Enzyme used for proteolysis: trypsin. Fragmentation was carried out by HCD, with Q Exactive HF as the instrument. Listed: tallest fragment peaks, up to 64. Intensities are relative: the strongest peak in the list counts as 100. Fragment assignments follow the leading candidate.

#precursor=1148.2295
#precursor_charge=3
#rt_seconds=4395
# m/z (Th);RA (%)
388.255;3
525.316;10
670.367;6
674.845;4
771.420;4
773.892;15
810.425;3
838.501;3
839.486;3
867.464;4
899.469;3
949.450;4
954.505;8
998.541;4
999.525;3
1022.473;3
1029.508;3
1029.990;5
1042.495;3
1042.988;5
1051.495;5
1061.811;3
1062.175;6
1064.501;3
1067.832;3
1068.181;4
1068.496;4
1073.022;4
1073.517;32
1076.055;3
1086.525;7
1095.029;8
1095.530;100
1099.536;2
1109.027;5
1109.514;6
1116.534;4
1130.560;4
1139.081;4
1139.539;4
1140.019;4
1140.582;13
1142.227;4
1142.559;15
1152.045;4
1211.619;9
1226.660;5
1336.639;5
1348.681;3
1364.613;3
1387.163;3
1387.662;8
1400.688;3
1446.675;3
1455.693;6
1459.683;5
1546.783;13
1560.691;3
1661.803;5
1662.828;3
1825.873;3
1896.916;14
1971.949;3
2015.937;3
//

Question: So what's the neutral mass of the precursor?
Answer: A neutral mass of 3441.667 Da follows from (m/z − 1.00728) × 3.

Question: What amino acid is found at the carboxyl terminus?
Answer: Lysine (K).

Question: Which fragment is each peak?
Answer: {"388.255": "y3", "525.316": "y4", "867.464": "y8", "954.505": "y9", "1140.582": "y10", "1211.619": "y11", "1348.681": "y12", "674.845": "y12^2", "1546.783": "y14", "773.892": "y14^2", "1661.803": "y15", "1971.949": "y17", "1109.027": "y19^2", "1336.639": "y24^2", "1387.163": "y25^2", "1455.693": "y26^2", "1067.832": "y28^3", "670.367": "b5", "771.420": "b6", "899.469": "b8", "998.541": "b9", "1226.660": "b11", "1400.688": "b12", "1896.916": "b16", "1116.534": "b19^2", "1152.045": "b20^2", "1459.683": "b26^2", "1446.675": "y26-H2O^2", "810.425": "b7-H2O", "1142.227": "p-H2O^3", "1142.559": "p-NH3^3", "1387.662": "y25^2 isotope"}

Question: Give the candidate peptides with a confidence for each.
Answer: LKYQHTGAVLDC[Propionamide]AFYDPTHAWSGGLDHQLK
Conf.: strong